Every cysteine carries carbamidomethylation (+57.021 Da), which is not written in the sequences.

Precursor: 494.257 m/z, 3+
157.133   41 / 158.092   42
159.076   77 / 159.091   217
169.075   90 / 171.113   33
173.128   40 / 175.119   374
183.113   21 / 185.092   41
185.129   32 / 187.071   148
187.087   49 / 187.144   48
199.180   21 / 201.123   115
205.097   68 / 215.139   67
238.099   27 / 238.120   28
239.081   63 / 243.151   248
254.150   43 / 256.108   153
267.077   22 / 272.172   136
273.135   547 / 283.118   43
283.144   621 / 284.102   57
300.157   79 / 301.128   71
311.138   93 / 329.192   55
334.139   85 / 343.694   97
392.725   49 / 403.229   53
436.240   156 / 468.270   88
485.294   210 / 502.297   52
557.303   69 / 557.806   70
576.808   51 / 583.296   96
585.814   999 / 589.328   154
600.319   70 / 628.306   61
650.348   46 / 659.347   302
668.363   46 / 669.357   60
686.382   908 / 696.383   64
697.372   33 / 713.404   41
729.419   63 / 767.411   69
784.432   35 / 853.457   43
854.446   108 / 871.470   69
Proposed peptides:
1. YFGELSALDGRPR 0.99
Modifications: none
Formula: C66H101N19O20
Calculated monoisotopic mass: 1479.7470 Da
Matched intensity: 60%
Observed mass: 1479.749 Da
Stretches of unproven order: E4-L5, G10-R11
Ions assigned: 175.119 y1 | 272.172 y2 | 485.294 y4 | 243.151 y4^2 | 600.319 y5 | 713.404 y6 | 392.725 y7^2 | 871.470 y8 | 436.240 y8^2 | 557.303 y10^2 | 585.814 y11^2 | 659.347 y12^2 | 311.138 b2 | 158.092 y1-NH3 | 468.270 y4-NH3 | 583.296 y5-NH3 | 696.383 y6-NH3 | 767.411 y7-NH3 | 853.457 y8-H2O | 854.446 y8-NH3 | 576.808 y11-H2O^2 | 650.348 y12-H2O^2 | 283.144 a2 | 157.133 internal-AL-CO | 159.076 internal-SA | 173.128 internal-LS-CO | 183.113 internal-LS-H2O | 185.129 internal-AL | 187.071 internal-GE | 201.123 internal-LS | 205.097 internal-FG | 300.157 internal-GEL | 334.139 internal-FGE | 557.806 y10^2 13C

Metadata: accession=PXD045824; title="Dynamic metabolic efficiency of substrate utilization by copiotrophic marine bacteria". The study covers Alteromonas macleodii and Ruegeria pomeroyi DSS-3. Sample conditions: strain: DSS-3; material: cells; medium: acetate. Proteins were subjected to digestion with trypsin. The instrument used was Orbitrap Fusion.